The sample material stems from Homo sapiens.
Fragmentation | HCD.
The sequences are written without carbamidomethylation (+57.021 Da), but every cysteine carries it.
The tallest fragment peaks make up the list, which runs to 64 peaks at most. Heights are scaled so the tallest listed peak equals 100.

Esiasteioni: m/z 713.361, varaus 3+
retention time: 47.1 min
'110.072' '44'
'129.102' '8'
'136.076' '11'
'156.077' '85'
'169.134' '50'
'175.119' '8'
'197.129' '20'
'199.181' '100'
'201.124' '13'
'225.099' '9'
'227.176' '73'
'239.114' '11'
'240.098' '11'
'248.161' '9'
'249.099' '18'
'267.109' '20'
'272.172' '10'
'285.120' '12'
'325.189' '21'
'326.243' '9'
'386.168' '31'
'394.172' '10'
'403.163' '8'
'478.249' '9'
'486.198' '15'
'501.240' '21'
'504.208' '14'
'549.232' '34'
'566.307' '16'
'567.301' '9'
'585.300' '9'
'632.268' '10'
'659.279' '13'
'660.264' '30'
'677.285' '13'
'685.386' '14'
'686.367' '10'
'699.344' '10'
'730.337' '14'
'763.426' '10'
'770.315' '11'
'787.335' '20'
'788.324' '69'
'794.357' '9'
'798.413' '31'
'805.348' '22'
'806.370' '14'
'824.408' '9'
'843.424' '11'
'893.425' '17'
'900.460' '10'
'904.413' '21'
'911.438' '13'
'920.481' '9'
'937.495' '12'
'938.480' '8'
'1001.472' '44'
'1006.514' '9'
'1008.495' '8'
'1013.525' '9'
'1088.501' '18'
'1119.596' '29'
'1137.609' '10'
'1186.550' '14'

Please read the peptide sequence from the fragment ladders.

Taking the precursor at m/z 713.361 with its charge of 3+, we get a neutral mass of 2137.061 Da.

The y ladder begins at 19.018 (water plus a proton) and is read from the C-terminus:
y1 156.077: +137.059 = H
y2 285.120: +129.043 = E
y3 386.168: +101.048 = T
y4 549.232: +163.064 = Y
y5 677.285: +128.053 = Q
y6 805.348: +128.063 = Q
y7 904.413: +99.065 = V
y8 1001.472: +97.059 = P
y9 1088.501: +87.029 = S
Going from the last y ion to the whole peptide (MH+): 1049.57 = a gap (residues unknown)

The b ions, taken from the N-terminus, build up from a proton (1.007):
b2 227.176: +226.169 = a mass that would fit L/I + L/I
b3 326.243: +99.067 = V
b? 763.426: +437.183 = a gap (residues unknown)
b? 937.495: +174.069 = a mass that would fit S + S
b? 1137.609: +200.114 = perhaps L/I + S, or T + V (order unknown)

Given the precursor mass, the b ion at 937.495 and the y ion at 1088.501 break bonds that are 113.08 apart: L/I

These steps get as far as {226.169}V{437.183}{174.069}LSPVQQYTEH, leaving the gaps open. Mass does not tell L from I, so L stands for either.

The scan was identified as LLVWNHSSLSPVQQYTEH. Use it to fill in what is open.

226.169 Da is LL, whose residues add up to 226.168.
437.183 Da is WNH, whose residues add up to 437.181.
174.069 Da is SS, whose residues add up to 174.064.
The peptide's calculated mass is 2137.059 Da.

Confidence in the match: 99%
Peak labels: 110.072 = immonium H, 136.076 = immonium Y, 156.077 = y(1), 169.134 = internal-PV-CO, 197.129 = internal-PV, 199.181 = a(2), 201.124 = internal-SL, 225.099 = internal-HS, 227.176 = b(2), 267.109 = y(2)-H2O, 285.120 = y(2), 325.189 = internal-PVQ, 326.243 = b(3), 386.168 = y(3), 394.172 = y(6)-H2O(2+), 501.240 = y(8)(2+), 549.232 = y(4), 659.279 = y(5)-H2O, 660.264 = y(5)-NH3, 677.285 = y(5), 763.426 = b(6), 787.335 = y(6)-H2O, 788.324 = y(6)-NH3, 805.348 = y(6), 904.413 = y(7), 937.495 = b(8), 1001.472 = y(8), 1088.501 = y(9), 1119.596 = b(10)-H2O, 1137.609 = b(10)